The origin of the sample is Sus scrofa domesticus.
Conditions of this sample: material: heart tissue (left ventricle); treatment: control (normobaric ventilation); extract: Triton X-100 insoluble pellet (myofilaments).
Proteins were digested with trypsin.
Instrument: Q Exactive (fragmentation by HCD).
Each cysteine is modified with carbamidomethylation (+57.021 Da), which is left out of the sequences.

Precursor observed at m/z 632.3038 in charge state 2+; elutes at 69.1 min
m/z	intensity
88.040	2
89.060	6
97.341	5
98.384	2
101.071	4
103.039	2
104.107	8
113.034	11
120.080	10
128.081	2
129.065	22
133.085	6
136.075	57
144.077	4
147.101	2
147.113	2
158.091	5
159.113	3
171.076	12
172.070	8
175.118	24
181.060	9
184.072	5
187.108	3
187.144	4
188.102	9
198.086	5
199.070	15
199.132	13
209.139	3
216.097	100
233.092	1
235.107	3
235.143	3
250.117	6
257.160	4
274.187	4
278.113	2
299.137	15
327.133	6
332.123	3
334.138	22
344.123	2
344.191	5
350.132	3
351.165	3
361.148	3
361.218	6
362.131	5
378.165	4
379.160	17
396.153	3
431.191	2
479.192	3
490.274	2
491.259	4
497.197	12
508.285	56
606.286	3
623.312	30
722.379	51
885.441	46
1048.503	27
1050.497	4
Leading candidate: TNYYVDFSVR
Certainty: secure, 99%
Mods: none | Calculated monoisotopic mass: 1262.5932 Da | Share of listed intensity explained: 75% | Measured neutral mass: 1262.593 Da | Order not shown by the fragments: T1-N2
Peaks accounted for: [(175.12, "y1"), (274.19, "y2"), (361.22, "y3"), (508.29, "y4"), (623.31, "y5"), (722.38, "y6"), (885.44, "y7"), (1048.50, "y8"), (216.10, "b2"), (379.16, "b3"), (158.09, "y1-NH3"), (257.16, "y2-NH3"), (344.19, "y3-NH3"), (490.27, "y4-H2O"), (491.26, "y4-NH3"), (606.29, "y5-NH3"), (198.09, "b2-H2O"), (199.07, "b2-NH3"), (361.15, "b3-H2O"), (362.13, "b3-NH3"), (188.10, "a2"), (351.17, "a3"), (159.11, "SV-CO internal"), (187.11, "SV internal"), (235.11, "FS internal"), (250.12, "NY-CO internal"), (278.11, "NY internal"), (299.14, "YY-CO internal"), (327.13, "YY internal"), (332.12, "DFS-H2O internal"), (350.13, "DFS internal"), (378.17, "YVD internal"), (88.04, "immonium D"), (120.08, "immonium F"), (136.08, "immonium Y")]